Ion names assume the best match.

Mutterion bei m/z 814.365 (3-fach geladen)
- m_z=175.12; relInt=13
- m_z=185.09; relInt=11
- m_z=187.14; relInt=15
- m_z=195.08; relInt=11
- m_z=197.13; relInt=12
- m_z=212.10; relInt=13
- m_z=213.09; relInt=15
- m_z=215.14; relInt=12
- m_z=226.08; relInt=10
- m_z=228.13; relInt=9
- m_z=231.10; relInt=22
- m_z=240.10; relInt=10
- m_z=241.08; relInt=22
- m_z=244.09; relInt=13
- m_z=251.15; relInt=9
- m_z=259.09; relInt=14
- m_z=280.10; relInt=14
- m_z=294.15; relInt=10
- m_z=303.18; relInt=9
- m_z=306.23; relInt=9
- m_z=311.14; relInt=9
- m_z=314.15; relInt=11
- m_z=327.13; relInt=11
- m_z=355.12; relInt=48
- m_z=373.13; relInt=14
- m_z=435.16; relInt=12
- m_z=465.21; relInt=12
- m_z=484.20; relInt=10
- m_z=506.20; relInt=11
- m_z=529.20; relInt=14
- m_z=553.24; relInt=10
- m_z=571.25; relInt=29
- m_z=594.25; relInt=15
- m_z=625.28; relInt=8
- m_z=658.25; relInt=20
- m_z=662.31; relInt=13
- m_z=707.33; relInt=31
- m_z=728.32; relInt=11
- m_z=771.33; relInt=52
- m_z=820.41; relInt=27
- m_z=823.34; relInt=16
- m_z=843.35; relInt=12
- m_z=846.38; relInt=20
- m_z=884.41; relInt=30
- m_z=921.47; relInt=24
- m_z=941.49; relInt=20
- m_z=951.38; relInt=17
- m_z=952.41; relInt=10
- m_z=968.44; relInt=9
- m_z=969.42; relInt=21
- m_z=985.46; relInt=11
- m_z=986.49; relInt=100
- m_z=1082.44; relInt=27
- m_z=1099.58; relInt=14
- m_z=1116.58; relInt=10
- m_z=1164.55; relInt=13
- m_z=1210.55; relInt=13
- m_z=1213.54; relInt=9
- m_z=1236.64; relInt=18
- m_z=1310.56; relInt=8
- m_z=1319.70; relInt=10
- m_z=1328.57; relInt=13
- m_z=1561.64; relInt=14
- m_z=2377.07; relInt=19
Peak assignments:
y2 280.10
y5 658.25
y6 771.33
y7 884.41
y8 985.46
b2 259.09
b3 373.13
b8 969.42
b10 1213.54
b11 1328.57
y5-CH4SO 594.25
y6-CH4SO 707.33
y7-CH4SO 820.41
y8-CH4SO 921.47
y8-NH3 968.44
y10-CH4SO 1164.55
y10-H2O 1210.55
b2-H2O 241.08
b3-H2O 355.12
b7-H2O 823.34
b9-H2O 1082.44
b11-H2O 1310.56
a2 231.10
int SMHQ 484.20
Matches:
#1 EENLSMHQMLDQTLLELNNM(+15.99), carrying a sodium ion in place of a proton (+21.982 Da) at an undetermined site	90%
Measured neutral mass: 2440.073 Da

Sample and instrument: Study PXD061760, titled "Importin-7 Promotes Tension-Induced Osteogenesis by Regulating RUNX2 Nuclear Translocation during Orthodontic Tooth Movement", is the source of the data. The sample originates from Rattus norvegicus. Conditions of this sample: material: bone marrow mesenchymal stem cells (lysate); pull-down: IgG control; extract: immunoprecipitate. The enzyme used for digestion was trypsin. What were the spectra measured on? Q Exactive. Where isotope peaks gave a fragment's charge, it was converted to its singly charged m/z.